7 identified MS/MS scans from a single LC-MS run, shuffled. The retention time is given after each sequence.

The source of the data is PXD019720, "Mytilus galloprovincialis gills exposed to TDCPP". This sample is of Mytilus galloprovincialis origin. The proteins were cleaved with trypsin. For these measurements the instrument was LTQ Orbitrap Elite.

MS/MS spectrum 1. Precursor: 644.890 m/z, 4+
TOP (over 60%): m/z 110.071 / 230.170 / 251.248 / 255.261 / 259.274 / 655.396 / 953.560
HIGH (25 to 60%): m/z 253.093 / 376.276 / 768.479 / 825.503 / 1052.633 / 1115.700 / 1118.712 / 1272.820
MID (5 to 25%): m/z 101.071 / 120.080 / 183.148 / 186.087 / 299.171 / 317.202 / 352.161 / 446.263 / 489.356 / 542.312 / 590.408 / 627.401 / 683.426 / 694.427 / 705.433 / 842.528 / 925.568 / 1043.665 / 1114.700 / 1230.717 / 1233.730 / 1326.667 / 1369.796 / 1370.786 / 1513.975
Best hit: (tmt)-SQPILGQVHDPIK(tmt)DTLK(tmt) [very strong]
Assignments: 101.071 -> immonium Q, 110.071 -> immonium H, 186.087 -> int(GQ), 230.170 -> tag ion, 253.093 -> int(HD), 299.171 -> int(LGQ), 317.202 -> b1, 352.161 -> int(VHD), 376.276 -> y1, 489.356 -> y2, 542.312 -> b3, 590.408 -> y3, 627.401 -> a4, 655.396 -> b4, 683.426 -> int(DPIK(tmt)), 694.427 -> y8^2, 705.433 -> y4, 768.479 -> b5, 825.503 -> b6, 925.568 -> a7, 953.560 -> b7, 1052.633 -> b8, 1272.820 -> y7
tR = 120.8 min

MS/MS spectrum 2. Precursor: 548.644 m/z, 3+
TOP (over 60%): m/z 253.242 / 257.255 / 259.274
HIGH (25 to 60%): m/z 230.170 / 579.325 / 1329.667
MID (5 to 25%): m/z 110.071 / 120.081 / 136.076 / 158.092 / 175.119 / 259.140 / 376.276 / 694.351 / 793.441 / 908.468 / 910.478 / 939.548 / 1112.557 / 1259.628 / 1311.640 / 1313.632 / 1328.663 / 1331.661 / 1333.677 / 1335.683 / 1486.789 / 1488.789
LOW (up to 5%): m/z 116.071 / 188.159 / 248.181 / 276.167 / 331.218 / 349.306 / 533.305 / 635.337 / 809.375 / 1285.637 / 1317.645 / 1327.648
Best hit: (tmt)-TFK(tmt)DDFGVTR [very strong]
Assignments: 120.081 -> immonium F, 158.092 -> y1-NH3, 175.119 -> y1, 230.170 -> tag ion, 259.140 -> y2-NH3, 276.167 -> y2, 331.218 -> b1, 533.305 -> b5^2, 579.325 -> y5, 694.351 -> y6, 809.375 -> y7
tR = 103.9 min

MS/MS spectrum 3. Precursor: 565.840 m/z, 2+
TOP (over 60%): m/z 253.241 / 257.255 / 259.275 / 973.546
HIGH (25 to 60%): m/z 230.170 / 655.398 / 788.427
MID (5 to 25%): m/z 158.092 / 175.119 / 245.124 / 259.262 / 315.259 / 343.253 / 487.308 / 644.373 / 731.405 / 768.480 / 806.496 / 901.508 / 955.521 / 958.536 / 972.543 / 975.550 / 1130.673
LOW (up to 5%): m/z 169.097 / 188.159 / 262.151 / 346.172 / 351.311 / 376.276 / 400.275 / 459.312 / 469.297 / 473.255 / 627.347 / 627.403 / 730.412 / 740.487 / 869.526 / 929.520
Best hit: (tmt)-IGSPALTSR [very strong]
Assignments: 158.092 -> y1-NH3, 175.119 -> y1, 230.170 -> tag ion, 245.124 -> y2-NH3, 262.151 -> y2, 315.259 -> a1, 343.253 -> b1, 346.172 -> y3-NH3, 400.275 -> b2, 459.312 -> a3, 469.297 -> b3-H2O, 487.308 -> b3, 627.347 -> y6-NH3, 627.403 -> a5, 644.373 -> y6, 655.398 -> b5, 731.405 -> y7, 740.487 -> a6, 768.480 -> b6, 788.427 -> y8, 869.526 -> b7, 1130.673 -> precursor
tR = 77.9 min

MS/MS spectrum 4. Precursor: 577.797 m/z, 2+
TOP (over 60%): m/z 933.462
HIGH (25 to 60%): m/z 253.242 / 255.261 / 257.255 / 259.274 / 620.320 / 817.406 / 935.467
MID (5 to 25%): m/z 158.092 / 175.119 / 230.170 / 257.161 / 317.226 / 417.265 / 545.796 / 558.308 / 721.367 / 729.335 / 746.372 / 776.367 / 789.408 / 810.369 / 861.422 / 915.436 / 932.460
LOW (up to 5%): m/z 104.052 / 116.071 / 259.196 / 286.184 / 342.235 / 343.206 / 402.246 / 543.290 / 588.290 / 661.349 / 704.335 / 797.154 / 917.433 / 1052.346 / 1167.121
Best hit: (tmt)-GM(ox)TSMGAVR [very strong]
Assignments: 104.052 -> immonium M, 158.092 -> y1-NH3, 175.119 -> y1, 230.170 -> tag ion, 257.161 -> y2-NH3, 259.196 -> a1, 402.246 -> y4, 545.796 -> precursor-CH4SO^2, 558.308 -> b4-CH4SO, 620.320 -> y6, 704.335 -> y7-NH3, 721.367 -> y7, 746.372 -> b6-CH4SO, 810.369 -> b6, 817.406 -> b7-CH4SO
tR = 41.0 min

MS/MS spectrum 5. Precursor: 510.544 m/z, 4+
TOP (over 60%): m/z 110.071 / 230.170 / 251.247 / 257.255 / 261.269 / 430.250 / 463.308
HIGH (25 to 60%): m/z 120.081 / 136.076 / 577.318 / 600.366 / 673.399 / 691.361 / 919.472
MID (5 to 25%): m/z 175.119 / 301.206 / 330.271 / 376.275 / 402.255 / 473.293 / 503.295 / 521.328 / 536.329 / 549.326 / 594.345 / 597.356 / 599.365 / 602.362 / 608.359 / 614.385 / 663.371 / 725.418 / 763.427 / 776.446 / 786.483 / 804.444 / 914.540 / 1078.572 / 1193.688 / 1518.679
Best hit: (tmt)-AEFNLDK(tmt)YHSK(tmt) [very strong]
Assignments: 110.071 -> immonium H, 120.081 -> immonium F, 136.076 -> immonium Y, 230.170 -> tag ion, 301.206 -> b1, 376.275 -> y1, 402.255 -> a2, 430.250 -> b2, 463.308 -> y2, 473.293 -> int(DK(tmt)), 521.328 -> int(K(tmt)Y), 549.326 -> a3, 577.318 -> b3, 600.366 -> y3, 663.371 -> a4, 691.361 -> b4, 763.427 -> y4, 776.446 -> a5, 804.444 -> b5, 919.472 -> b6
Probably co-isolated: (tmt)-IRDQIAVLNTR [z=3] - 175.119 -> y1, 503.295 -> y4, 602.362 -> y5, 614.385 -> b3, 673.399 -> y6, 786.483 -> y7, 914.540 -> y8
tR = 94.3 min

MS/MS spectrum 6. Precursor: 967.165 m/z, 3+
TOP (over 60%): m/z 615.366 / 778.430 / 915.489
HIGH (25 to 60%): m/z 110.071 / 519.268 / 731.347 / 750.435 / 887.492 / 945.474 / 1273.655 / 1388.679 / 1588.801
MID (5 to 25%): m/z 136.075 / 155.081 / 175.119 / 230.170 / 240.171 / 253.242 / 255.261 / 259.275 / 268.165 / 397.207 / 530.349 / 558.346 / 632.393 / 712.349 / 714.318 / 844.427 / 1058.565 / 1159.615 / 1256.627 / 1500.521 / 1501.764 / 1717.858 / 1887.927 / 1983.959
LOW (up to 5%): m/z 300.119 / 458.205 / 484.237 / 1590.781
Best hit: (tmt)-SAGIGYHPGIESIDNTITIPDSWAR [very strong]
Assignments: 110.071 -> immonium H, 136.075 -> immonium Y, 155.081 -> int(PG), 175.119 -> y1, 230.170 -> tag ion, 268.165 -> int(PGI), 300.119 -> int(PDS), 397.207 -> int(PGIE), 484.237 -> int(PGIES), 519.268 -> y4, 530.349 -> a4, 558.346 -> b4, 615.366 -> b5, 714.318 -> y6-NH3, 731.347 -> y6, 750.435 -> a6, 778.430 -> b6, 844.427 -> y7, 887.492 -> a7, 915.489 -> b7, 945.474 -> y8, 1058.565 -> y9, 1159.615 -> y10, 1256.627 -> y23^2, 1273.655 -> y11, 1388.679 -> y12, 1501.764 -> y13, 1588.801 -> y14
tR = 165.3 min

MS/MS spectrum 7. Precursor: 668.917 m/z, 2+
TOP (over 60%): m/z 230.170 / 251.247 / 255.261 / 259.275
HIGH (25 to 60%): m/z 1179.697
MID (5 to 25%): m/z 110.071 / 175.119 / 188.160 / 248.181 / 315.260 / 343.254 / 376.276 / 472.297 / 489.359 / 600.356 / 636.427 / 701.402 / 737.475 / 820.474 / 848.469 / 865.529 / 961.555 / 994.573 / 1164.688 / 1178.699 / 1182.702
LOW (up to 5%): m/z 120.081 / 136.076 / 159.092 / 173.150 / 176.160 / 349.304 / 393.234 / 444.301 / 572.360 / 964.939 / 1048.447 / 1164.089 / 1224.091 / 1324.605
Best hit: (tmt)-LEQTFIK(tmt) [very strong]
Assignments: 120.081 -> immonium F, 230.170 -> tag ion, 315.260 -> a1, 343.254 -> b1, 376.276 -> y1, 444.301 -> a2, 472.297 -> b2, 489.359 -> y2, 572.360 -> a3, 600.356 -> b3, 636.427 -> y3, 701.402 -> b4, 737.475 -> y4, 820.474 -> a5, 848.469 -> b5, 865.529 -> y5, 961.555 -> b6, 994.573 -> y6
tR = 123.8 min